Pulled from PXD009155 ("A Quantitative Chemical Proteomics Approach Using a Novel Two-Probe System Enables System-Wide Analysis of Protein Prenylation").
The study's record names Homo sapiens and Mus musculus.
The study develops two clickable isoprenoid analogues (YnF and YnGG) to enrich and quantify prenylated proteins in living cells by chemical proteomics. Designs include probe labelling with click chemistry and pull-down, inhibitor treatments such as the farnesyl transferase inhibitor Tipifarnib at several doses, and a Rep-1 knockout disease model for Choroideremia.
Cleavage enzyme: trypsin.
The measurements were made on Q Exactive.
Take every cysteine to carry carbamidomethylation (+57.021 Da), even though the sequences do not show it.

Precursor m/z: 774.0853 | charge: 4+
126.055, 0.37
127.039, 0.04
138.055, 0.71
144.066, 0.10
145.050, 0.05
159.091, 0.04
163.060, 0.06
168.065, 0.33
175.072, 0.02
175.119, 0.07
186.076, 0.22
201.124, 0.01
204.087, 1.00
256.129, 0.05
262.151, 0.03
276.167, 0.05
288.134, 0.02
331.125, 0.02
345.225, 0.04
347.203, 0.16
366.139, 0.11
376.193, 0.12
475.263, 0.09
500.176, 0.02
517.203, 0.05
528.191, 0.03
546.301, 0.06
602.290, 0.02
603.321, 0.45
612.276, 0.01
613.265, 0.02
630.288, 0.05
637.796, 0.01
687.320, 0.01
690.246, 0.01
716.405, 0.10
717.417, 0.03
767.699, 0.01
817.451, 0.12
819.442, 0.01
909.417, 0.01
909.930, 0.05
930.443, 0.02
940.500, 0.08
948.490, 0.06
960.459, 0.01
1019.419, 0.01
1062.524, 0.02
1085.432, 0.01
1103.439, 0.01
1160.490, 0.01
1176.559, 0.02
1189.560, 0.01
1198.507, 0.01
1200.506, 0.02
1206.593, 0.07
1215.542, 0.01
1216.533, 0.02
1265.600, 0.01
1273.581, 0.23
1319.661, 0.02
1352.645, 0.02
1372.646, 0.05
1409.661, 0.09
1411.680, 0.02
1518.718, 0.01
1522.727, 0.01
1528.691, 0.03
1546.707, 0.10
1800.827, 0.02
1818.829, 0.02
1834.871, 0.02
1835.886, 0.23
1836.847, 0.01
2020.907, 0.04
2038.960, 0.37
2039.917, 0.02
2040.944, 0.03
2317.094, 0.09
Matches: no confident match
Observed mass: 3092.312 Da